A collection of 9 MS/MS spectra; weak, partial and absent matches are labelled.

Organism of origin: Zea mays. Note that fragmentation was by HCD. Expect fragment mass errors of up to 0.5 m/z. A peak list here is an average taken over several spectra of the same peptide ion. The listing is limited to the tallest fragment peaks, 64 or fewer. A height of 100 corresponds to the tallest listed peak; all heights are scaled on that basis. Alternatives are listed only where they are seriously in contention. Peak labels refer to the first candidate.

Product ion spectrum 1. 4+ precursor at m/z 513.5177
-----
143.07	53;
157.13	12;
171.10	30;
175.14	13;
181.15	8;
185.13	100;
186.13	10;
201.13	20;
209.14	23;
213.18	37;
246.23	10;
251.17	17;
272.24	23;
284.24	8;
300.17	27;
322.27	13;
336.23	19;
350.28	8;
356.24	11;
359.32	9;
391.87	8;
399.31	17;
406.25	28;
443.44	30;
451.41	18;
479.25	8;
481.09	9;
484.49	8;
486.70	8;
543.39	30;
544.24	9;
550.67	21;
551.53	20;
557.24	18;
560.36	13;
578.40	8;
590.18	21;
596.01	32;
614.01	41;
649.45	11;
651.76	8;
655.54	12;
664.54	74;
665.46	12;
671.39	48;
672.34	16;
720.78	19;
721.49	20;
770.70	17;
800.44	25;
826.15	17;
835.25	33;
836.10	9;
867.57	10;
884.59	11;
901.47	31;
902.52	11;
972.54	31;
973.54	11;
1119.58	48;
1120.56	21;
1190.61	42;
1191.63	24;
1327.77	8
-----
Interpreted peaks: 175.14: y1; 246.23: y2; 406.25: y3; 543.39: y4; 272.24: y4(2+); 671.39: y6; 336.23: y6(2+); 800.44: y7; 901.47: y8; 451.41: y8(2+); 972.54: y9; 486.70: y9(2+); 1119.58: y10; 560.36: y10(2+); 1190.61: y11; 596.01: y11(2+); 1327.77: y12; 664.54: y12(2+); 443.44: y12(3+); 720.78: y13(2+); 481.09: y13(3+); 770.70: y14(2+); 835.25: y15(2+); 557.24: y15(3+); 884.59: y16(2+); 590.18: y16(3+); 614.01: y17(3+); 213.18: b2; 284.24: b3; 157.13: y1-18; 655.54: y12-18(2+); 826.15: y15-18(2+); 185.13: a2; 544.24: y4+i; 672.34: y6+i; 902.52: y8+i; 973.54: y9+i; 1120.56: y10+i; 1191.63: y11+i
Suggested sequence: VLAVEVLHAFATEGAHC[Carbamidomethyl]AR, 99%
Chemical formula: C90H143N27O26S | Explained intensity: 71% | Backbone bonds with an ion: 16 of 18 | Order not fixed by the main ion series: V1-L2, G14-A15

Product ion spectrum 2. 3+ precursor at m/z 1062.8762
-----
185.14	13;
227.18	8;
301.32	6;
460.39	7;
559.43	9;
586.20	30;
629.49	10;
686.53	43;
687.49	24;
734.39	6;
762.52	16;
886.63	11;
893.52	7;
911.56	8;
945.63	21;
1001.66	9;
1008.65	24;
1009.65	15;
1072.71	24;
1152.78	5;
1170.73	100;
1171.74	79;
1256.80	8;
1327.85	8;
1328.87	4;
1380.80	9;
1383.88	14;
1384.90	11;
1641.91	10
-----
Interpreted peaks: 460.39: y4; 686.53: y6; 945.63: y9; 1170.73: y11; 586.20: y11(2+); 1383.88: y14; 762.52: b7; 1008.65: b9; 1380.80: b13; 1152.78: y11-18; 559.43: b5-17; 893.52: b16-18(2+); 734.39: a7; 687.49: y6+i; 1009.65: b9+i; 1171.74: y11+i; 1384.90: y14+i
Suggested sequence: RFGQSSVFVASTLMEYGGVPQSATPESLLK, 90%
Chemical formula: C142H224N36O45S | Explained intensity: 78% | Backbone bonds with an ion: 8 of 29 | Order not fixed by the main ion series: R1-V7, F8-V9, A10-L13, M14-Y16, G17-V19, P20-Q21, S22-T24, P25-E26, S27-K30

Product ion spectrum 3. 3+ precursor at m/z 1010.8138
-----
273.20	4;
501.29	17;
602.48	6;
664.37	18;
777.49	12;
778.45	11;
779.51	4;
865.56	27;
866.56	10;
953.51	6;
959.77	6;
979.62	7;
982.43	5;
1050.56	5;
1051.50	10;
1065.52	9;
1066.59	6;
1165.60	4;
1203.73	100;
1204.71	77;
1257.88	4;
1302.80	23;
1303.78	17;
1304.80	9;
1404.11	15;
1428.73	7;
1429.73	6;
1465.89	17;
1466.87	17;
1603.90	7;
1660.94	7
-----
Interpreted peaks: 865.56: y7; 1203.73: y10; 602.48: y10(2+); 1302.80: y11; 1465.89: y12; 1404.11: y24(2+); 501.29: b4; 664.37: b5; 777.49: b6; 1050.56: b9; 1428.73: b13; 273.20: y2-17; 866.56: y7+i; 1204.71: y10+i; 1303.78: y11+i; 1429.73: b13+i; 1466.87: y12+i
Suggested sequence: SHEFYISGESYAGHYVPQLAELVYDR, 90%
Chemical formula: C139H196N34O43 | Explained intensity: 80% | Backbone bonds with an ion: 10 of 25 | Order not fixed by the main ion series: S1-H2, E3-F4, S7-E9, S10-G13, P17-L19, A20-R26

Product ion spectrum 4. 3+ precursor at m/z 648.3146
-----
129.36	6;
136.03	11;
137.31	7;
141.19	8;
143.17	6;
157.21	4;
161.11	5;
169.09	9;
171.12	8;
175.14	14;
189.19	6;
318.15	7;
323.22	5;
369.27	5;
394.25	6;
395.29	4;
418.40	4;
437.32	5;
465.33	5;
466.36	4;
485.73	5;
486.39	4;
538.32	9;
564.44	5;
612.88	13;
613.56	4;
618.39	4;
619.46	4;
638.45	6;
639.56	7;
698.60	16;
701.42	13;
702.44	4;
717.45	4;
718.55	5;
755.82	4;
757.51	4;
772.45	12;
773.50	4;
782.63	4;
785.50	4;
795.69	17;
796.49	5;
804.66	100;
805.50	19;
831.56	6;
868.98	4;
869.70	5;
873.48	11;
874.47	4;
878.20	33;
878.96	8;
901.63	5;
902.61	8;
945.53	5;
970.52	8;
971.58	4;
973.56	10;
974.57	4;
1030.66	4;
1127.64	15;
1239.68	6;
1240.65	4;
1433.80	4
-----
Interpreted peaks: 175.14: y1; 437.32: y3; 538.32: y4; 701.42: y5; 772.45: y6; 873.48: y7; 970.52: y8; 485.73: y8(2+); 1239.68: y11; 698.60: y12(2+); 804.66: y14(2+); 878.20: y15(2+); 189.19: b2; 902.61: b8; 973.56: b9; 157.21: y1-18; 795.69: y14-18(2+); 868.98: y15-18(2+); 171.12: b2-18; 318.15: b3-18; 612.88: b12-18(2+); 161.11: a2; 136.03: imm(Y); 702.44: y5+i; 874.47: y7+i; 971.58: y8+i; 974.57: b9+i; 1240.65: y11+i
Suggested sequence: STFPDRPTAPTAYTFDR, 99%
Chemical formula: C87H127N23O28 | Explained intensity: 62% | Backbone bonds with an ion: 12 of 16 | Order not fixed by the main ion series: S1-T2, P4-D5, P7-T8, F15-D16

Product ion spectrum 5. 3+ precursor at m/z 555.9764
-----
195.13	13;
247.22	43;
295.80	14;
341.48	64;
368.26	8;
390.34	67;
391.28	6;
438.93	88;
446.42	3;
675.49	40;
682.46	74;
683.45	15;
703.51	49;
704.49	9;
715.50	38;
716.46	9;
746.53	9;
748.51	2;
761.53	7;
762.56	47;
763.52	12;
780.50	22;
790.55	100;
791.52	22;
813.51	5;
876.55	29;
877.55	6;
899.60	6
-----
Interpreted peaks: 341.48: y3; 682.46: y6; 390.34: y7(2+); 876.55: y8; 438.93: y8(2+); 247.22: b5(2+); 295.80: b6(2+); 703.51: b7; 790.55: b8; 761.53: y7-18; 746.53: y15-18(2+); 368.26: a4; 675.49: a7; 683.45: y6+i; 704.49: b7+i; 791.52: b8+i; 877.55: y8+i
Suggested sequence: RPAAPPLSPPPPM[Oxidation]PPK, 90%
Chemical formula: C77H124N20O19S | Explained intensity: 80% | Backbone bonds with an ion: 7 of 15 | Order not fixed by the main ion series: R1-P5, P11-M13, P14-K16

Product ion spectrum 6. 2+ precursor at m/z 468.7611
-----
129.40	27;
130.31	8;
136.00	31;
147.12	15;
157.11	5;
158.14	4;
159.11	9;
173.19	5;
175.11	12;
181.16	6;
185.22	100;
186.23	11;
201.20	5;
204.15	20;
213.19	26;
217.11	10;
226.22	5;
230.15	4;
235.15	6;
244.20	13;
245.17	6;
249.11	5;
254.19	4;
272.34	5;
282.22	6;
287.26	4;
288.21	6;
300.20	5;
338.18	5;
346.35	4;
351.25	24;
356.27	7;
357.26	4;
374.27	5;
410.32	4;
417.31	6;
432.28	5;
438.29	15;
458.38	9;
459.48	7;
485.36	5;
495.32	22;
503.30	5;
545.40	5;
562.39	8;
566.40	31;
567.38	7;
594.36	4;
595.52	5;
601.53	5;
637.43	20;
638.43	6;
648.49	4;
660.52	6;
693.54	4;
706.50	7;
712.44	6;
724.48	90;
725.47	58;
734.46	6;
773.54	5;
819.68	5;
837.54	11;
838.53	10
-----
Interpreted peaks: 147.12: y1; 204.15: y2; 351.25: y3; 438.29: y4; 495.32: y5; 566.40: y6; 637.43: y7; 724.48: y8; 837.54: y9; 213.19: b2; 300.20: b3; 706.50: y8-18; 282.22: b3-18; 185.22: a2; 272.34: a3; 567.38: y6+i; 638.43: y7+i
Suggested sequence: VLSAAGSFGK, 99%
Chemical formula: C42H69N11O13 | Explained intensity: 52% | Backbone bonds with an ion: 9 of 9 | Order not fixed by the main ion series: none

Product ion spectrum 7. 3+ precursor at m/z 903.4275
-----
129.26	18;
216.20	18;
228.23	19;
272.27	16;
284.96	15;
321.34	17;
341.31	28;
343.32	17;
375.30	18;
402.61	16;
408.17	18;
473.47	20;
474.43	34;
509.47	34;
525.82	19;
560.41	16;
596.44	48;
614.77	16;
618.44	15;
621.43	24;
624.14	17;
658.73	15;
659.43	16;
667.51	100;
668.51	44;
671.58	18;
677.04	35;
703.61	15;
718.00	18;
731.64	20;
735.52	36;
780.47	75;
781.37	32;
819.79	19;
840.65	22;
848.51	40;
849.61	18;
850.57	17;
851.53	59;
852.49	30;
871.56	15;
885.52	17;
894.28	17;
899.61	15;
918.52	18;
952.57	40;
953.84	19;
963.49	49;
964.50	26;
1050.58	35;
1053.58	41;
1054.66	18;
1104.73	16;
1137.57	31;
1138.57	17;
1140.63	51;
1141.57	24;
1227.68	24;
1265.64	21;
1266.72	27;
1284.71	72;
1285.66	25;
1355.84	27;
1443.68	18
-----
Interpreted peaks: 321.34: y3; 408.17: y4; 509.47: y5; 596.44: y6; 667.51: y7; 780.47: y8; 851.53: y9; 952.57: y10; 1053.58: y11; 1140.63: y12; 1227.68: y13; 614.77: y13(2+); 1284.71: y14; 1355.84: y15; 375.30: b3; 474.43: b4; 621.43: b5; 735.52: b6; 848.51: b7; 963.49: b8; 1050.58: b9; 525.82: b9(2+); 1137.57: b10; 216.20: y2-18; 129.26: a1 or y1-18; 1266.72: b11 or y14-18; 668.51: y7+i; 781.37: y8+i; 849.61: b7+i; 852.49: y9+i; 964.50: b8+i; 1054.66: y11+i; 1138.57: b10+i; 1141.57: y12+i; 1285.66: y14+i
Suggested sequence: RFAVM[Oxidation]NLDSSQ[Deamidated]SAGSSTTAIASTSSSK, 99%
Chemical formula: C109H182N32O46S | Explained intensity: 70% | Backbone bonds with an ion: 21 of 26 | Order not fixed by the main ion series: R1-A3, Q11-S12, S25-K27

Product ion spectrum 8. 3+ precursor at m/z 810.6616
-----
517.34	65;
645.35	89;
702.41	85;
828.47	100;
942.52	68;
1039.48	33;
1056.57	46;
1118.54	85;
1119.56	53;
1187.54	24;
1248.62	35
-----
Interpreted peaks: 645.35: y7; 702.41: y8; 1118.54: b9; 828.47: y10-98; 1187.54: b10-18; 1119.56: b9+i
Suggested sequence: SRWEQSNDDSANNS[Phospho]GGEGGAVGR, 30%; SRWEQS[Phospho]NDDSANNSGGEGGAVGR, 25%; S[Phospho]RWEQSNDDSANNSGGEGGAVGR, 20%; SRWEQSNDDS[Phospho]ANNSGGEGGAVGR, 15%

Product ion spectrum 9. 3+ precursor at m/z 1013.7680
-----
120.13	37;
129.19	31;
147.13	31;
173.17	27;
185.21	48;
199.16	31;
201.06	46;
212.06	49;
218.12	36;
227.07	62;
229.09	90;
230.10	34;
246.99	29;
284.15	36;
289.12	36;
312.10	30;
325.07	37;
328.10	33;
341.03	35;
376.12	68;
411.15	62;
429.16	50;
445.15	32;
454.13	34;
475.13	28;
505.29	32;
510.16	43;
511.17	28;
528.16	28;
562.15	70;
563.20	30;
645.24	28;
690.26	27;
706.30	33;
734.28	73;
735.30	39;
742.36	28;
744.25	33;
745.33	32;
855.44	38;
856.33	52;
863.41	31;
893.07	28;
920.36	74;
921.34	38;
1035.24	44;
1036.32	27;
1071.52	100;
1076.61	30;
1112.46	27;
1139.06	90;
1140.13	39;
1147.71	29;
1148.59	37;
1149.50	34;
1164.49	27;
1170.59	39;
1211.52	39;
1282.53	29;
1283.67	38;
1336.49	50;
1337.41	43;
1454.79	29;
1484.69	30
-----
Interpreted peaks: 147.13: y1; 218.12: y2; 289.12: y3; 376.12: y4; 505.29: y5; 562.15: y6; 734.28: y8; 863.41: y9; 920.36: y10; 1035.24: y11; 1164.49: y12; 1336.49: y14; 742.36: y15(2+); 855.44: y17(2+); 229.09: b2; 328.10: b3; 429.16: b4; 528.16: b5; 411.15: b4-18; 201.06: a2; 120.13: imm(F); 563.20: y6+i; 735.30: y8+i; 921.34: y10+i; 1036.32: y11+i; 1337.41: y14+i
Suggested sequence: VEVTVSM[Oxidation]PN[Deamidated]LEGGPEFGDEDGEGDGESAAK, 99%
Chemical formula: C125H191N31O55S | Explained intensity: 45% | Backbone bonds with an ion: 18 of 29 | Order not fixed by the main ion series: V1-E2, S6-G13, P14-E15, G17-D18, G23-D24